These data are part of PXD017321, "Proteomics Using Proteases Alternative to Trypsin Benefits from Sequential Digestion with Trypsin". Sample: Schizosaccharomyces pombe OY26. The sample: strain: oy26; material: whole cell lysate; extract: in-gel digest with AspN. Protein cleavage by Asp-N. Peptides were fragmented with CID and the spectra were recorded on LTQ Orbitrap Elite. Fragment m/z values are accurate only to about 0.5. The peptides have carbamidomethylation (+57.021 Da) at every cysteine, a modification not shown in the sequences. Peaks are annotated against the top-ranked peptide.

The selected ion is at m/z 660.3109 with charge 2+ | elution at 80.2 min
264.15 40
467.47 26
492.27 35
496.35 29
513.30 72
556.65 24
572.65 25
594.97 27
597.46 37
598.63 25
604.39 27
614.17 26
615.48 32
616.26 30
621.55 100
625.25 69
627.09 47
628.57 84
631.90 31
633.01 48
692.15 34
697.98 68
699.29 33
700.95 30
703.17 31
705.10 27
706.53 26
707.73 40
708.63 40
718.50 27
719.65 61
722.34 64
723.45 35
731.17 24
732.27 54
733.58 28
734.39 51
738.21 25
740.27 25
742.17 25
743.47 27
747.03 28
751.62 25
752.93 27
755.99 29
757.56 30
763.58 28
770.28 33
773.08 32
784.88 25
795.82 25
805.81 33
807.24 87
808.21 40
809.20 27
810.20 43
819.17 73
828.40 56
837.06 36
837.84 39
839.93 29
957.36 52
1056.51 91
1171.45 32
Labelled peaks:
y2	264.15
y4	492.27
y6	692.15
y7	807.24
b5	513.30
b7	699.29
b8	828.40
b9	957.36
b10	1056.51
b5-NH3	496.35
y7 isotope	808.21
Interpretation: VLSNVDAEEVNM (99%)
Modifications: none
Bond coverage: 6 of 11
Protein match: Ubiquitin carboxyl-terminal hydrolase 15 (ubp15, Q9UTT1)
Position in protein: 2-13
Protein's organism: Schizosaccharomyces pombe